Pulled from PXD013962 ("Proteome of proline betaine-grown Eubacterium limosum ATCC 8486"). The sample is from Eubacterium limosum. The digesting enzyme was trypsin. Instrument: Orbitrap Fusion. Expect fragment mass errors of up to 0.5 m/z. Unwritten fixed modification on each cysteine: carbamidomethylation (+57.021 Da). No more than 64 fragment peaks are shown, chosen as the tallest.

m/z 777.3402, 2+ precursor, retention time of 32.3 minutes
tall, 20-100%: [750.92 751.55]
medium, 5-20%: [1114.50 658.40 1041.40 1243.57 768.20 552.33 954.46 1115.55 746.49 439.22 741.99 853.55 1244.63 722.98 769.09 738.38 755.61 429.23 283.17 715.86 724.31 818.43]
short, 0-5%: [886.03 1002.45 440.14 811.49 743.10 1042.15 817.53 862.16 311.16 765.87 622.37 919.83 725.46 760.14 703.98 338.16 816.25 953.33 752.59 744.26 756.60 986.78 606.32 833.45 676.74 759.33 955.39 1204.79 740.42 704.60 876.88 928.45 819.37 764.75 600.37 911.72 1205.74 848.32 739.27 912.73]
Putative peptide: FYECTDWLTYR (99%)
Modified residues: only the fixed ones | Theoretical neutral mass: 1552.6657 Da | Mass error: +0.1 ppm | Intensity explained: 28% | Order taken from the database: F1-Y2, Y10-R11
Identified fragments: 338.16 y2 | 439.22 y3 | 552.33 y4 | 738.38 y5 | 853.55 y6 | 954.46 y7 | 1114.50 y8 | 1243.57 y9 | 622.37 y9 2+ | 311.16 b2 | 440.14 b3 | 600.37 b4 | 816.25 b6 | 1002.45 b7 | 283.17 a2 | 768.20 parent-H2O 2+ | 739.27 y5 M+1 | 955.39 y7 M+1 | 1244.63 y9 M+1